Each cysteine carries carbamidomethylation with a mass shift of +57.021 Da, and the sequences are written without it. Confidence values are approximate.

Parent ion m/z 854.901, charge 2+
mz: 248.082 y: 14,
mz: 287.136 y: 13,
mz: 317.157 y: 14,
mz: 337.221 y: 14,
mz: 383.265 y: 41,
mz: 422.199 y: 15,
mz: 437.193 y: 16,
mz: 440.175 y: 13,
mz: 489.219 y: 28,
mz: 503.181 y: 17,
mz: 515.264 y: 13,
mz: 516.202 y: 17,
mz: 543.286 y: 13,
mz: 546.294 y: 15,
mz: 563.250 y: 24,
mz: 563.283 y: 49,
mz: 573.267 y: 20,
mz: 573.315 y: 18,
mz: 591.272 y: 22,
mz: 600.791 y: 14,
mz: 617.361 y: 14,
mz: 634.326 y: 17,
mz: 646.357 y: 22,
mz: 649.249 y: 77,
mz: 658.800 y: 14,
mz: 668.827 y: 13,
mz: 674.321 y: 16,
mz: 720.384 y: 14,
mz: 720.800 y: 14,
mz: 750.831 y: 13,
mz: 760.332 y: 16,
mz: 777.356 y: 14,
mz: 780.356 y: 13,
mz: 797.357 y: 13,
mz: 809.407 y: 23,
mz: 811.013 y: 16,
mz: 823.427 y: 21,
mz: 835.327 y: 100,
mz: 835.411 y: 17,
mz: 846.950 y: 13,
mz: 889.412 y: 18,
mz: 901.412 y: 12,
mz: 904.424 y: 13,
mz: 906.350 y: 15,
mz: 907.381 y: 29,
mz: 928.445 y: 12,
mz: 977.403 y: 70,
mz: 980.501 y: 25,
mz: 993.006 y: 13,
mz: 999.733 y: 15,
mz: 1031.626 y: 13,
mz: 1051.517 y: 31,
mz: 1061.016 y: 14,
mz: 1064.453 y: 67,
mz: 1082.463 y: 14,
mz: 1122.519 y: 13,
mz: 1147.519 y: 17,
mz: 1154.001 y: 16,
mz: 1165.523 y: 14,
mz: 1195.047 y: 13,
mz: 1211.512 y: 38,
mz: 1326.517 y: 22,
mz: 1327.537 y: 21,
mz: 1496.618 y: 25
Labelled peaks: 835.327 is y6+ | 649.249 is y5+ | 977.403 is y8+ | 1064.453 is y9+ | 383.265 is b4+ | 1211.512 is y10+ | 489.219 is y4+ | 1496.618 is y13+ | 1326.517 is y11+ | 906.350 is y7+
Candidate: LVAVDFSAAWCGPCR (prob. 0.99)
Modifications: only the fixed ones; Formula: C75H113N21O21S2; Explained intensity: 35%; Bond coverage: 9 of 14; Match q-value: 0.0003; Protein: Thioredoxin domain-containing protein 2 (Txndc2, Q6P902)

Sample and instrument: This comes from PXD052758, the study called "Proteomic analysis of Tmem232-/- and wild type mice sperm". Biological source: Mus musculus. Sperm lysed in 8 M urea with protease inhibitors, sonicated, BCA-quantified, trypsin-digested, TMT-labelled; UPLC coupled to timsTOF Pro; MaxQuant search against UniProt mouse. Sample details: material: sperm from caudal epididymis; time: 8 weeks old; multiplexed genotypes: Tmem232 knockout and wild type. Proteins were proteolysed with trypsin. The experiment used timsTOF Pro as its mass spectrometer. Peaks come from MaxQuant's processed lists, in which most multiply charged fragments are given as 1+.